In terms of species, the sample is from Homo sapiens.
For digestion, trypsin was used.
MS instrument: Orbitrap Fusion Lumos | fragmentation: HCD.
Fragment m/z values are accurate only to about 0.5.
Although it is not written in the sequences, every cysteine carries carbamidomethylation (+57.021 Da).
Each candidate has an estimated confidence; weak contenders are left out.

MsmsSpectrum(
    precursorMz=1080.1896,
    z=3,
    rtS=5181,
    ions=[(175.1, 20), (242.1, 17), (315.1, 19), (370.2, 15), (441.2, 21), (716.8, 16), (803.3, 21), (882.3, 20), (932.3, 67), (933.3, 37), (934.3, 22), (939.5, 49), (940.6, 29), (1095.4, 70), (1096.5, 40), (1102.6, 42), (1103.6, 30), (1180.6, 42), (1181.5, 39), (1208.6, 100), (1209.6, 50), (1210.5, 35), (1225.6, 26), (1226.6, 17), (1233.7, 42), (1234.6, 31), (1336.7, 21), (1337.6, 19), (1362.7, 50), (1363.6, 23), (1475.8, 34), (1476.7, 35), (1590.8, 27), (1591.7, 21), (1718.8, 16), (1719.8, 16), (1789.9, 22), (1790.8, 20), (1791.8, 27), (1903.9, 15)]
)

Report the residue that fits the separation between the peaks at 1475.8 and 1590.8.
Here the gap is 115.0, a match for aspartate (D) with its residue mass of 115.0.

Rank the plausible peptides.
ARDEAEMEYLKIAQDLEMYGVNYFAIR
Reliability: confident

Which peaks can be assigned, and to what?
| m/z | ion |
|---|---|
| 1208.6 | b10 |
| 1095.4 | b9 |
| 932.3 | b8 |
| 1362.7 | y11 |
| 1209.6 | b10 M+1 |
| 939.5 | y8 |
| 1233.7 | y10 |
| 1102.6 | y9 |
| 1180.6 | a10 |
| 1096.5 | b9 M+1 |
| 933.3 | b8 M+1 |
| 1475.8 | y12 |
| 1234.6 | y10 M+1 |
| 1103.6 | y9 M+1 |
| 940.6 | y8 M+1 |
| 1590.8 | y13 |
| 1363.6 | y11 M+1 |
| 1789.9 | y15 |
| 1591.7 | y13 M+1 |
| 1336.7 | b11 |
| 803.3 | b7 |
| 175.1 | y1 |
| 882.3 | b15(2+) |
| 1790.8 | y15 M+1 |
| 315.1 | a3 |
| 1337.6 | b11 M+1 |
| 1719.8 | y14 M+1 |
| 1718.8 | y14 |

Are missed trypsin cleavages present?
Count: 2. Location: after R2 and K11.